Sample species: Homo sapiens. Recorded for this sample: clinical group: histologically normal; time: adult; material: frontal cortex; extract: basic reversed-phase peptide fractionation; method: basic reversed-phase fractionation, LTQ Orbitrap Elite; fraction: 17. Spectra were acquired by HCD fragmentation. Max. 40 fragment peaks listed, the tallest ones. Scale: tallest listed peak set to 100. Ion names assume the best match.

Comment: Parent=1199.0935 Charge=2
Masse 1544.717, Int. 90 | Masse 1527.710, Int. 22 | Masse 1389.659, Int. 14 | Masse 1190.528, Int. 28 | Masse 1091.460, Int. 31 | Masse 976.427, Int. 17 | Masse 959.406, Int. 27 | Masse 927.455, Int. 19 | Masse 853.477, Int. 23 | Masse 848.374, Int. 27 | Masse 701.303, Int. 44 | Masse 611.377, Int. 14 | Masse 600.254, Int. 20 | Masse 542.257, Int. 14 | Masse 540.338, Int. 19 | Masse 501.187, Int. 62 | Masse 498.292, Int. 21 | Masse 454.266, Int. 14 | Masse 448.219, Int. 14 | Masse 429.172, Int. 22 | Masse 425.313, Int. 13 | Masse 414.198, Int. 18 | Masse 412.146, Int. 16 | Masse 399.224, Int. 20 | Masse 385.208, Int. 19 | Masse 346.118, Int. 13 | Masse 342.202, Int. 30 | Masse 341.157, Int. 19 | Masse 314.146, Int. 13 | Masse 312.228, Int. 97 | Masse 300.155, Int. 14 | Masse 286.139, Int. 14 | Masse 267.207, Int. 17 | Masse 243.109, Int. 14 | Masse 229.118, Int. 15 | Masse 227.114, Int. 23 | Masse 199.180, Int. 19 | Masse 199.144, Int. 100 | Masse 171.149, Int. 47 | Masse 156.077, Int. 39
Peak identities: 156.077 -> y1 +H, 227.114 -> y2 +A, 341.157 -> y3 +N, 501.187 -> y4 +C[Carbamidomethyl], 600.254 -> y5 +V, 701.303 -> y6 +T, 848.374 -> y7 +F, 976.427 -> y8 +Q, 1091.460 -> y9 +D, 1190.528 -> y10 +V, 1544.717 -> y14, 199.144 -> b2 +VV, 312.228 -> b3 +I, 425.313 -> b4 +I, 540.338 -> b5 +D, 611.377 -> b6 +A, 853.477 -> b8 +NQ, 959.406 -> y8-NH3, 171.149 -> a2, 229.118 -> int(ID), 243.109 -> int(NQ), 300.155 -> int(IDA), 314.146 -> int(ANQ), 342.202 -> int(IID), 346.118 -> int(C[Carbamidomethyl]NA), 414.198 -> int(IDAN), 429.172 -> int(DANQ), 454.266 -> int(PGTVV)
Likeliest peptide: VVIIDANQPGTVVDQFTVC[Carbamidomethyl]NAH - 0.99
Mods: carbamidomethylation on C19
Precursor mass error: -2.9 ppm
Matched intensity: 81%
Protein: C-Jun-amino-terminal kinase-interacting protein 3 (MAPK8IP3, Q9UPT6)
Protein positions: 785-806
Species: Homo sapiens
Neutral mass: 2396.172 Da